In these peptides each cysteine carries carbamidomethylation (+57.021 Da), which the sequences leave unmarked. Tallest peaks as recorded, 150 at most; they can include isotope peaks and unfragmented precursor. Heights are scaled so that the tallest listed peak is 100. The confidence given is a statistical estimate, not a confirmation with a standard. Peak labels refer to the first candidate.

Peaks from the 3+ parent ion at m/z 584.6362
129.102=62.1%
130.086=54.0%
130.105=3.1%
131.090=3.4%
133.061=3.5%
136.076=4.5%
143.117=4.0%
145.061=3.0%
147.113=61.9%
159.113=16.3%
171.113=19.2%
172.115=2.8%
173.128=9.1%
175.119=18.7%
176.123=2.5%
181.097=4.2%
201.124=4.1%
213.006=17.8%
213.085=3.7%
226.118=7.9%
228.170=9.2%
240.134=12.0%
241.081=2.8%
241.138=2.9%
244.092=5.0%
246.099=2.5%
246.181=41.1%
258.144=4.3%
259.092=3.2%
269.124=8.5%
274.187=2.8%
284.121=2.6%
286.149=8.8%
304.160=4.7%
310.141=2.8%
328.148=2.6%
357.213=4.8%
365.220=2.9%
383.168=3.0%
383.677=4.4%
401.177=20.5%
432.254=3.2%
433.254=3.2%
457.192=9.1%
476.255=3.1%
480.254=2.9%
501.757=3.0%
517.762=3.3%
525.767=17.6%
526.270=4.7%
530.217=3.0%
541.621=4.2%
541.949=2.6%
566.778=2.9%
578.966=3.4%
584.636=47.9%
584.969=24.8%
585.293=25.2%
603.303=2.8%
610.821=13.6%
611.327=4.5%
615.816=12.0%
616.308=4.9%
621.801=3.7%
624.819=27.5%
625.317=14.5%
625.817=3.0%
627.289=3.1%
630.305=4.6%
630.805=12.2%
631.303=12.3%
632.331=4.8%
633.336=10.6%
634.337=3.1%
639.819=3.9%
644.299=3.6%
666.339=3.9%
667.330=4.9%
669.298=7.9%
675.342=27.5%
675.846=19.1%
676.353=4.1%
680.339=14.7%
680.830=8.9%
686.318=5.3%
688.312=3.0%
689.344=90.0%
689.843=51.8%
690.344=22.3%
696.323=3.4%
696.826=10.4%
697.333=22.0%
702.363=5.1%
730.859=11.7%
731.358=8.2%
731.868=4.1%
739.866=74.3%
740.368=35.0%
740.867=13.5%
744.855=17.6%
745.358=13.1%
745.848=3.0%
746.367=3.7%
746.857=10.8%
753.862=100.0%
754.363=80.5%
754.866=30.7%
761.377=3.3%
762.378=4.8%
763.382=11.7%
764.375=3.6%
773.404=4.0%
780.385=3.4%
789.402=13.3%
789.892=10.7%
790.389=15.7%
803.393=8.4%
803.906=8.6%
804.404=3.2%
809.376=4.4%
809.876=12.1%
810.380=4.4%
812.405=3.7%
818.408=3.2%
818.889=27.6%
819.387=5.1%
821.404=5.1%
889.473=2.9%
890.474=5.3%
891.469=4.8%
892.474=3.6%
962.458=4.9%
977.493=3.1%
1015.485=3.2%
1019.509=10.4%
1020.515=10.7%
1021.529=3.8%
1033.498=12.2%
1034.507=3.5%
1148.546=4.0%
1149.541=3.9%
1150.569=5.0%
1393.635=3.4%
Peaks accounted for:
y1 147.11
y2 246.18
y6 702.36
y7 773.40
y14 3+ 541.62
b2 286.15
b3 401.18
b4 530.22
b5 686.32
b9 2+ 525.77
b11 2+ 624.82
b12 2+ 689.34
b13 2+ 753.86
b14 2+ 803.39
y1-H2O 129.10
y1-NH3 130.09
y2-H2O 228.17
y3-H2O 357.21
y9-H2O 2+ 476.26
b2-NH3 269.12
b3-H2O 383.17
b5-NH3 669.30
b6-NH3 2+ 383.68
b8-NH3 962.46
b9-NH3 1033.50
b11-H2O 2+ 615.82
b11-NH3 2+ 616.31
b12-H2O 2+ 680.34
b12-NH3 2+ 680.83
b13-H2O 2+ 744.86
parent-NH3 3+ 578.97
parent 3+ 584.64
internal VA-CO 143.12
internal VA 171.11
internal EQ[Deamidated]-H2O 241.08
internal EQ[Deamidated] 259.09
internal PTE-H2O 310.14
internal PTE 328.15
internal PPVA 365.22
internal PTEQ[Deamidated] 457.19
internal ERPP 480.25
y1-H2O M+1 130.11
y1-NH3 M+1 131.09
internal VA M+1 172.12
b9 2+ M+1 526.27
parent 3+ M+1 584.97
b11 2+ M+1 625.32
b11 2+ M+2 625.82
b12 2+ M+1 689.84
b12 2+ M+2 690.34
b13-H2O 2+ M+1 745.36
b13 2+ M+1 754.36
b13 2+ M+2 754.87
b9-NH3 M+1 1034.51
Peptide: ERDERPPVAPTEQ[Deamidated]VK
Confidence in the match: near certain, 99%
Modified residues: deamidation on Q13 | Molecular formula: C74H122N22O27 | Calculated mass: 1750.8850 Da | Precursor error: +1.0 ppm | Share of listed intensity explained: 58% | Bonds covered: 11 of 14 | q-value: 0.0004 | Protein's organism: Dreissena polymorpha

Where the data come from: The sample comes from Dreissena polymorpha. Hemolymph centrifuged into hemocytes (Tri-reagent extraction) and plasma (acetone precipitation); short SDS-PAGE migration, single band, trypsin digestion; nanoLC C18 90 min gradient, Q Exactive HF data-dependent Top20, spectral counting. The enzyme used for digestion was trypsin. Which instrument? Q Exactive HF.